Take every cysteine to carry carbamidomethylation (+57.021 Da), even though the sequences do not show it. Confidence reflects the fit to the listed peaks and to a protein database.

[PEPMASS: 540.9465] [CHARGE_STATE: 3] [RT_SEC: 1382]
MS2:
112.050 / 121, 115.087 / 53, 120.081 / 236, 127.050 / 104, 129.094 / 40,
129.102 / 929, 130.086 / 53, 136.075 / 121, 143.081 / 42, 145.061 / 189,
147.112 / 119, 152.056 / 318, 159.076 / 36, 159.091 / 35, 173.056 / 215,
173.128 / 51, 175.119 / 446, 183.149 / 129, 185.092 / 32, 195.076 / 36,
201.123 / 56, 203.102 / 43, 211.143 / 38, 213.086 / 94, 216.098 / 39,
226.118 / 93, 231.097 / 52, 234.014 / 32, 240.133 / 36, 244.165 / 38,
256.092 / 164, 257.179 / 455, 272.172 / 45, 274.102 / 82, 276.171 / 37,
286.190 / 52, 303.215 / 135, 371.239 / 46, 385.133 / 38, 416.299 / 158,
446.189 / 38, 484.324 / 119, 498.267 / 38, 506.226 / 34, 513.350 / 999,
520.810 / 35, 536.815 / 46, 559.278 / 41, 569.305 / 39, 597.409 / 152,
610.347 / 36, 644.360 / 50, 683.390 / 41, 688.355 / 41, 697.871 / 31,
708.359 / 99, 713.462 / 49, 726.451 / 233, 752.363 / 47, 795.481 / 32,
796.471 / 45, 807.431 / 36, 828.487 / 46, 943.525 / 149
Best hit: [Carbamyl]-ETEFKDDSLPIKR
Posterior probability: 99%
Molecular formula: C70H113N19O25
Bonds covered: 9 of 12
From protein: CD2-associated protein (CD2AP, Q9Y5K6)
Protein positions: 60-72
Taxon: Homo sapiens
Measured neutral mass: 1619.818 Da
Explained peaks: 120.08 -> F immonium, 145.06 -> a1, 173.06 -> b1, 173.13 -> int(SL-CO), 175.12 -> y1, 183.15 -> int(LP-CO), 201.12 -> int(SL), 203.10 -> int(TE-CO), 211.14 -> int(LP), 213.09 -> int(TE-H2O), 231.10 -> int(TE), 256.09 -> b2-H2O, 257.18 -> y4²⁺, 274.10 -> b2, 276.17 -> int(FK), 286.19 -> y2-NH3, 303.22 -> y2, 385.13 -> b3-H2O, 416.30 -> y3, 446.19 -> int(KDDS), 506.23 -> int(FKDD), 513.35 -> y4, 713.46 -> y6, 828.49 -> y7, 943.53 -> y8

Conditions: In terms of species, the sample is from Homo sapiens. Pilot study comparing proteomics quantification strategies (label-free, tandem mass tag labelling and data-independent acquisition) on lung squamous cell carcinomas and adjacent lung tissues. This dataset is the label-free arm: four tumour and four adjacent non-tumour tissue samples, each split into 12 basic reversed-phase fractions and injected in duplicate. Sample details: material: lung tissue; clinical group: lung squamous cell carcinoma tumor; method: label-free LC-MS/MS, Q Exactive, basic reversed-phase fractionation; fraction: bRPLC fraction 04. Digestion of the proteins employed trypsin. Method used for fragmentation: HCD.